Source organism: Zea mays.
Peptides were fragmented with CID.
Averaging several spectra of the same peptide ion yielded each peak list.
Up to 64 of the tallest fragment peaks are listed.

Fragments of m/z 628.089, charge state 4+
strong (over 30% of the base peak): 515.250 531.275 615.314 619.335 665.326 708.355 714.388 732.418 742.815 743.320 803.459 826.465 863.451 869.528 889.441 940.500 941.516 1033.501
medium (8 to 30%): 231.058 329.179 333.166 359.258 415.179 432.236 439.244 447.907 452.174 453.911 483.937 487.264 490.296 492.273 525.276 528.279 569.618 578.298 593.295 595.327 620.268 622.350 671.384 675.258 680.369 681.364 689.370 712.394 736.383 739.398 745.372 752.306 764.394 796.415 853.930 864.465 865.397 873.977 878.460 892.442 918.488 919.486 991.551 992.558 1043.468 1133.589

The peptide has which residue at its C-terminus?
K (lysine).

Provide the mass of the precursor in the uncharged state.
2508.327 Da = 4 × (m/z − 1.00728).

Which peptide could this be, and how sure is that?
REELHVVKPTTSVDDALEMLVK
Probability correct: 0.99

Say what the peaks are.
* 231.058 = internal-DD
* 333.166 = b5^2
* 359.258 = y3
* 415.179 = b3
* 432.236 = b7^2
* 487.264 = b8-H2O^2
* 490.296 = y4
* 528.279 = b4
* 531.275 = b14^3
* 569.618 = b15^3
* 593.295 = b16^3
* 595.327 = b10^2
* 619.335 = y5
* 665.326 = b5
* 680.369 = b12-H2O^2
* 689.370 = b12^2
* 732.418 = y6
* 764.394 = b6
* 796.415 = b14^2
* 803.459 = y7
* 853.930 = b15^2
* 863.451 = b7
* 864.465 = y16-H2O^2
* 889.441 = b16^2
* 918.488 = y8
* 991.551 = b8
* 992.558 = b8 iso1
* 1033.501 = y9

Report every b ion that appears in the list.
b3, b4, b5, b6, b7, b8, b10, b12, b14, b15 and b16.

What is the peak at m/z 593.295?
Ion: b16^3. m/z: 593.295. Corresponds to the first 16 residues (REELHVVKPTTSVDDA), charge 3+.

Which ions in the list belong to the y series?
y3, y4, y5, y6, y7, y8 and y9.